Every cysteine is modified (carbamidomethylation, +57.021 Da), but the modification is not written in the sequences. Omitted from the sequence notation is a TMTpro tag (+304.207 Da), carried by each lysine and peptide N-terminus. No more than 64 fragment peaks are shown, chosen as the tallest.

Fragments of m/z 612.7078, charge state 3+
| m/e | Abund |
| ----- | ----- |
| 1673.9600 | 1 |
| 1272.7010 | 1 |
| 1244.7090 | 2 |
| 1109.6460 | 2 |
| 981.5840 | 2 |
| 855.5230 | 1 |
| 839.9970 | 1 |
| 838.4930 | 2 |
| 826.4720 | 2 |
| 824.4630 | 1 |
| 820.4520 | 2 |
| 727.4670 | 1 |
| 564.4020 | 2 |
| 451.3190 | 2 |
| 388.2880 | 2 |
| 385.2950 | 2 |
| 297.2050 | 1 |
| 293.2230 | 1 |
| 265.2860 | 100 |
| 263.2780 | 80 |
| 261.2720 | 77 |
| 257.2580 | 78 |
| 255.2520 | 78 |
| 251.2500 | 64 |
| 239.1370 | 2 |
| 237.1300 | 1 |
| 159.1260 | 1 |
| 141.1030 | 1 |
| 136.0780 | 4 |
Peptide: KEDQYLK (prob. 90%)
Mods: only the fixed ones; Monoisotopic mass: 1835.0974 Da; Error: +2.2 ppm; Share of listed intensity explained: 4%; Bond coverage: 4 of 6; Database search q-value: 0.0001; Organism: Cricetulus griseus; Order taken from the database: K1-D3
Explained peaks: y1 +K 451.3190; y2 +L 564.4020; y3 +Y 727.4670; y4 +Q 855.5230; b3 +KED 981.5840; b4 +Q 1109.6460; b5 +Y 1272.7010; y4-NH3 838.4930; a5 1244.7090; imm(Y) 136.0780

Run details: Taxonomy: Cricetulus griseus. Experimental condition: run type: fraction series; strain: CHO-K1 GS; material: cells; extract: tryptic peptides, high pH reversed-phase fraction; fraction: fraction 3. The digest was prepared with trypsin. Tandem mass spectra were obtained on timsTOF Pro.